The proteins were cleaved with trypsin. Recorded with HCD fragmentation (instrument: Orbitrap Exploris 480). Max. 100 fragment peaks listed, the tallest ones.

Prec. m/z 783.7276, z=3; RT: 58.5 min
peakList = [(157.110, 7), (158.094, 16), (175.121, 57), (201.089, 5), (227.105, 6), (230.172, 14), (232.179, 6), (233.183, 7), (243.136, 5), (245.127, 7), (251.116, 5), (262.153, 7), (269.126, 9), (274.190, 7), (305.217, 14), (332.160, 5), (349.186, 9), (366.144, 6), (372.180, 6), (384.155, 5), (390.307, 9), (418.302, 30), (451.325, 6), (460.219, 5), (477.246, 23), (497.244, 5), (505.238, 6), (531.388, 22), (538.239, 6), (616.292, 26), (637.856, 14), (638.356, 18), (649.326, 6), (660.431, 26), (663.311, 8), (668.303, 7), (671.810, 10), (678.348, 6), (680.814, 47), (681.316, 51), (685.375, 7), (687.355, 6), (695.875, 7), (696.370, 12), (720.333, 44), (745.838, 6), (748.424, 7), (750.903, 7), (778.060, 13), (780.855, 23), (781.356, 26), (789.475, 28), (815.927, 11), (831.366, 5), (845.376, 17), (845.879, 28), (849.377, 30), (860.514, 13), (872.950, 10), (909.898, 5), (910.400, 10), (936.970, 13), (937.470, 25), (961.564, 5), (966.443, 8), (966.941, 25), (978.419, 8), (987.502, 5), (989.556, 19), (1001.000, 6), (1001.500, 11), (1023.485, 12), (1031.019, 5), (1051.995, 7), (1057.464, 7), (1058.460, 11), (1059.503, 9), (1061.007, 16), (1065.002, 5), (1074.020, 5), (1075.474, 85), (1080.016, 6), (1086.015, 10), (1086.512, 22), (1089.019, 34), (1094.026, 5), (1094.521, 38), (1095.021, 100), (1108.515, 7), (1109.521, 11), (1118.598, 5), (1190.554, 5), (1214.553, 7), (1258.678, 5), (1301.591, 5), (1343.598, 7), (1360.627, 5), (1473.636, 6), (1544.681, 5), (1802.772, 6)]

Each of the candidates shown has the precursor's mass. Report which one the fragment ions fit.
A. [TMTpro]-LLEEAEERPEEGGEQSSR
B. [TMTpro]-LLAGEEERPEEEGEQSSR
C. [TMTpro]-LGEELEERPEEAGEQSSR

A, that is, [TMTpro]-LLEEAEERPEEGGEQSSR. In terms of matched b and y ions, the counts are 29 for A, 12 for B and 10 for C.

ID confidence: 99%
Fragment ions: y1-H2O (157.110), y1-NH3 (158.094), y1 (175.121), int(EA) (201.089), int(PE) (227.105), int(LE) (243.136), y2-NH3 (245.127), y2 (262.153), cleaved tag (305.217), y6^2+ (332.160), y3 (349.186), int(LEE) (372.180), a1 (390.307), b1 (418.302), y4-NH3 (460.219), y4 (477.246), b2 (531.388), y10^2+ (538.239), y11^2+ (616.292), b8^2+ (637.856), b8^2+ iso1 (638.356), b3 (660.431), y6 (663.311), y12-H2O^2+ (671.810), y12^2+ (680.814), y12^2+ iso1 (681.316), y7 (720.333), b10^2+ (750.903), parent-NH3^3+ (778.060), y14^2+ (780.855), y14^2+ iso1 (781.356), b4 (789.475), y8-H2O (831.366), y15^2+ (845.376), y15^2+ iso1 (845.879), y8 (849.377), b5 (860.514), y16^2+ (909.898), y16^2+ iso1 (910.400), b14^2+ (936.970), b14^2+ iso1 (937.470), a6 (961.564), y17^2+ (966.443), y9 (978.419), b6 (989.556), b15^2+ (1001.000), b15^2+ iso1 (1001.500), y10-H2O (1057.464), y10 (1075.474), b7 (1118.598), y11-NH3 (1214.553), y12-NH3 (1343.598), y12 (1360.627)